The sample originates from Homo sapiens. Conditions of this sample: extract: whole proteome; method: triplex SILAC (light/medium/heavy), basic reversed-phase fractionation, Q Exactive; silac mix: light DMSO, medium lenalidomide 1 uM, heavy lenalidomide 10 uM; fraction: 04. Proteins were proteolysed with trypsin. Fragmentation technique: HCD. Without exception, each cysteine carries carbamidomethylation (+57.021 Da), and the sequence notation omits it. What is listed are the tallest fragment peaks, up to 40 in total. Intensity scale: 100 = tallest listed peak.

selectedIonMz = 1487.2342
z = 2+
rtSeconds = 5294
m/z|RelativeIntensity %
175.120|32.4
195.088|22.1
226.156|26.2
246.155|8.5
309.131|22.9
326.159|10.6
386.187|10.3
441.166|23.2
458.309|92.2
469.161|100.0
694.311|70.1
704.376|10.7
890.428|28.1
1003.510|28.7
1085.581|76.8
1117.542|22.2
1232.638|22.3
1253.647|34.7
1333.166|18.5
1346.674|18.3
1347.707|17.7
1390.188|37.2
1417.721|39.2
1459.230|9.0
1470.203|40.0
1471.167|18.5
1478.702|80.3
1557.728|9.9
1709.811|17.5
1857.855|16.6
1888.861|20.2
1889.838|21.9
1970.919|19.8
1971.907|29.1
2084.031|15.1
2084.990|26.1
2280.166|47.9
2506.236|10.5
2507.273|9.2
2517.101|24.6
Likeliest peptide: GHNCPKPVLNFYEANFPANVMDVIAR
Conf.: secure
Not ruled out: none found
Elemental formula: C133H201N37O37S2; Explained intensity: 79%; Organism: Homo sapiens; Measured neutral mass: 2972.454 Da; Residues the ladder does not order: G1-H2, P5-K6, P7-V8, Y12-E13, P17-V20, M21-D22, V23-I24
Peaks accounted for: 175.12 is y(1) | 195.09 is b(2) | 226.16 is internal PK | 246.16 is y(2) | 309.13 is b(3) | 386.19 is internal CPK | 441.17 is a(4) | 458.31 is y(4) | 469.16 is b(4) | 694.31 is b(6) | 704.38 is y(6) | 890.43 is b(8) | 1003.51 is b(9) | 1085.58 is y(10) | 1117.54 is b(10) | 1232.64 is y(11) | 1333.17 is y(23)²⁺ | 1346.67 is y(12) | 1390.19 is y(24)²⁺ | 1417.72 is y(13) | 1478.70 is parent-NH3²⁺ | 1709.81 is y(15) | 1888.86 is b(16) | 1970.92 is y(17) | 1971.91 is y(17) iso1 | 2084.03 is y(18) | 2280.17 is y(20)